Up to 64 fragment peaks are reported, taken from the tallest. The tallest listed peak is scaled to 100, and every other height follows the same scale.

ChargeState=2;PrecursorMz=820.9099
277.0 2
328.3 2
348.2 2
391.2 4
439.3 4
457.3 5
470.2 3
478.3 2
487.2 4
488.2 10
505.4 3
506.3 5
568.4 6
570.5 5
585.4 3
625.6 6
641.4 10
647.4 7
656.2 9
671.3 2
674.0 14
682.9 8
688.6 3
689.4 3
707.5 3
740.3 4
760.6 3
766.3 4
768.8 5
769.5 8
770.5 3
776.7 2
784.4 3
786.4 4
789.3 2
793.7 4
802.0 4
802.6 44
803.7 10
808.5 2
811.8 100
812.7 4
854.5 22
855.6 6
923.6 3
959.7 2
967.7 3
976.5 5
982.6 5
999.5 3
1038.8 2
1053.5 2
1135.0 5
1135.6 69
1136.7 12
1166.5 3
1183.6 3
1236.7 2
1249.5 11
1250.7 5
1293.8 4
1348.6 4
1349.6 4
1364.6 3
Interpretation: FEAGTPDYIGTTGLAK
How sure: very strong, 99%
Molecular formula: C74H113N17O25; Theoretical neutral mass: 1639.8094 Da; Intensity explained: 51%; Backbone bonds with an ion: 7 of 15; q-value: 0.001
Peak identities: 277.0 (b2), 348.2 (b3), 478.3 (a5), 488.2 (b5-H2O), 506.3 (b5), 568.4 (y11 2+), 585.4 (b6-H2O), 647.4 (y7), 674.0 (y14-H2O 2+), 682.9 (y14 2+), 760.6 (y8), 811.8 (prec-H2O 2+), 923.6 (y9), 976.5 (b9-H2O), 1038.8 (y10), 1135.6 (y11), 1136.7 (y11 iso1), 1293.8 (y13), 1364.6 (y14)

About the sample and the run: The sample was prepared from Bacteroides thetaiotaomicron. Sample conditions: strain: 3731. Proteolysis was carried out with trypsin. Tandem mass spectra were obtained on LTQ Orbitrap Classic. Fragments were measured at unit resolution, so match them within 0.5 m/z.